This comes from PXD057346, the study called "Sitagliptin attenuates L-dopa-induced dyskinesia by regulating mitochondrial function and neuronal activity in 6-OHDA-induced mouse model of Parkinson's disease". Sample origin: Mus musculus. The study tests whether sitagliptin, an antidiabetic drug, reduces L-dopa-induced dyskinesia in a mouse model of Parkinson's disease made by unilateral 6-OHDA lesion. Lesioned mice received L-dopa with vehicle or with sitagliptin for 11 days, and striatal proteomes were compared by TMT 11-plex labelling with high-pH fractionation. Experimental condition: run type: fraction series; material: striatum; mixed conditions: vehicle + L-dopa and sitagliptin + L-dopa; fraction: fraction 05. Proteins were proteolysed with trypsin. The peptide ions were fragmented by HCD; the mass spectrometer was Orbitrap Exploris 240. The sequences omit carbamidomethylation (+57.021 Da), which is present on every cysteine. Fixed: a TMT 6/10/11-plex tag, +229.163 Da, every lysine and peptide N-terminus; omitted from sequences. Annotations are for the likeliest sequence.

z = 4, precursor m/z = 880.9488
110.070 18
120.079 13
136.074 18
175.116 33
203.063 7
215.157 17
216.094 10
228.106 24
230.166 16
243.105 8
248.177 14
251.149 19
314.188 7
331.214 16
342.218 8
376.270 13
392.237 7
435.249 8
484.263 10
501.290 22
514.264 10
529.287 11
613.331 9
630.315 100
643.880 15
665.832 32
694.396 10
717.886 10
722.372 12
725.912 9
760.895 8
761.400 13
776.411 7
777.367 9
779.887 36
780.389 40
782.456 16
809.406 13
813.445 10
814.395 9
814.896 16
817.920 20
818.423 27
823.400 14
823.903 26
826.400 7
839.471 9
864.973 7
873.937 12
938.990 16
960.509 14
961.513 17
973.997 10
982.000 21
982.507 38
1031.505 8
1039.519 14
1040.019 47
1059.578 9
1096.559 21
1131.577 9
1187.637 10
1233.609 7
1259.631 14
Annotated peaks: 175.116 = y1; 331.214 = y2; 760.895 = y14²⁺; 817.920 = y15²⁺; 982.000 = y18²⁺; 1039.519 = y19²⁺; 1131.577 = y21²⁺; 501.290 = b2; 251.149 = b2²⁺; 782.456 = b5; 435.249 = b6²⁺; 529.287 = b8²⁺; 1259.631 = b10; 630.315 = b10²⁺; 665.832 = b11²⁺; 722.372 = b12²⁺; 779.887 = b13²⁺; 823.400 = b14²⁺; 314.188 = y2-NH3; 514.264 = y4-NH3; 613.331 = y5-NH3; 813.445 = y7-NH3; 960.509 = y8-NH3; 1059.578 = y9-NH3; 1187.637 = y10-NH3; 809.406 = y15-NH3²⁺; 484.263 = b2-NH3; 694.396 = b4-NH3; 814.395 = b14-H2O²⁺; 814.896 = b14-NH3²⁺; 203.063 = internal SD; 243.105 = internal QN; 120.079 = Imm-F; 230.166 = tag ion; 761.400 = y14²⁺ isotope; 780.389 = b13²⁺ isotope; 818.423 = y15²⁺ isotope; 823.903 = b14²⁺ isotope; 961.513 = y8-NH3 isotope; 982.507 = y18²⁺ isotope
Leading candidate: RDPLASTSSDALDSLQNSGTAQVFSLVAERR [90%]
PTMs: only the fixed ones
Formula: C145[13C]4H247N44[15N]O53
Mass error: -13.0 ppm
Explained intensity: 69%
Bond coverage: 13 of 30
From protein: E3 ubiquitin-protein ligase UBR3 (Ubr3, Q5U430)
Organism: Mus musculus
Neutral mass: 3519.766 Da